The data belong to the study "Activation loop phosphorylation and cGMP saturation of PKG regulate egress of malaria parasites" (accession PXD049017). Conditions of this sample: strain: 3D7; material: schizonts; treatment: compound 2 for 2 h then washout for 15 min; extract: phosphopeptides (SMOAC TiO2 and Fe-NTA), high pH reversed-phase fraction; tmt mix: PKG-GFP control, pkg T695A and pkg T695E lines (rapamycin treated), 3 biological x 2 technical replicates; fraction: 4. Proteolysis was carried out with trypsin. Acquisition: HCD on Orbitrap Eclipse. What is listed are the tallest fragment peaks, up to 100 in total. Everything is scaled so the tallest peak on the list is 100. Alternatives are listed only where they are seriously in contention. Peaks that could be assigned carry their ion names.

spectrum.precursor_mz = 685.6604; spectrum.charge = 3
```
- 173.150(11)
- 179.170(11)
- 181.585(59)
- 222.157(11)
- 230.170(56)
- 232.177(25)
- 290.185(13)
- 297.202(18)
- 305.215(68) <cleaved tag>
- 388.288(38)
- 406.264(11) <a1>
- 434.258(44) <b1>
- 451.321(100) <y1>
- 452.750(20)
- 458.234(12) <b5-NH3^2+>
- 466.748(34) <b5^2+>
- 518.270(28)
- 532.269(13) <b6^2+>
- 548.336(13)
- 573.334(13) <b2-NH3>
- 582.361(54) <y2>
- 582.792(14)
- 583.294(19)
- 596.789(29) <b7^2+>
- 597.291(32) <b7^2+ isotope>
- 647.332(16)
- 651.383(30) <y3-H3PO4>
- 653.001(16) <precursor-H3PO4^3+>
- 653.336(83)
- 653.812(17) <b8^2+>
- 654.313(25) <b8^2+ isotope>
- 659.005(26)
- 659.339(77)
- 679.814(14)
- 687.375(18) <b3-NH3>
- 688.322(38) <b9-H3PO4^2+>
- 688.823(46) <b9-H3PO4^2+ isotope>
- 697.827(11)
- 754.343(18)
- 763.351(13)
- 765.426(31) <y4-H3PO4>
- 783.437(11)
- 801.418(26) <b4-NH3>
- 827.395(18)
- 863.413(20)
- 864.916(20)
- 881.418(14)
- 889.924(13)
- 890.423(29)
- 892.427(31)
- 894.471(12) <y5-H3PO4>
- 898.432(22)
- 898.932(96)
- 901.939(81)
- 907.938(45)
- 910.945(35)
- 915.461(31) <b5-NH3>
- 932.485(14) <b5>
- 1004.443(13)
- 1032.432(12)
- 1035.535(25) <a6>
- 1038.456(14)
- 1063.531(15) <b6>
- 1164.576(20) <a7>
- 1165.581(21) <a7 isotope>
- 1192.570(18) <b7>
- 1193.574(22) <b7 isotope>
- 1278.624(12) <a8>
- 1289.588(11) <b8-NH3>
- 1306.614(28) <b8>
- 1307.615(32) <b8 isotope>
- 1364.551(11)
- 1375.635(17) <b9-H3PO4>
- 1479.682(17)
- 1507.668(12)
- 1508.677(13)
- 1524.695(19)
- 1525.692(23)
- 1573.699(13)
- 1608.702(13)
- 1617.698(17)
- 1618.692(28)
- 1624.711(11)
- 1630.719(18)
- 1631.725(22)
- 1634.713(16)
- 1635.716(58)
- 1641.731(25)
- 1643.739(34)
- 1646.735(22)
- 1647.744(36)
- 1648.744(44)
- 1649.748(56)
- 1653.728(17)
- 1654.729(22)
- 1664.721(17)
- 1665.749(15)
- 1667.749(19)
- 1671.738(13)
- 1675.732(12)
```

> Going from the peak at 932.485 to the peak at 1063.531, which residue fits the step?
gap=131.046; residue=methionine (M); residue mass=131.040

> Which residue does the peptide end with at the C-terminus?
Residue: lysine (K).

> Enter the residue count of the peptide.
It has 11 residues.

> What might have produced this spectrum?
- [+304.2071]-ERNNNMENS[+79.9663]MK[+304.2071]	confident, 99%

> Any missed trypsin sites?
Total missed: 1 (after R2).

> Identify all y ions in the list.
y1 and y2.

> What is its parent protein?
RNA-binding protein, putative (PF3D7_0927600, Q8I2N3), residues 368 to 378.

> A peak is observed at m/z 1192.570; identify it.
m/z 1192.570 represents b7, namely the first 7 residues (ERNNNME), charge 1+.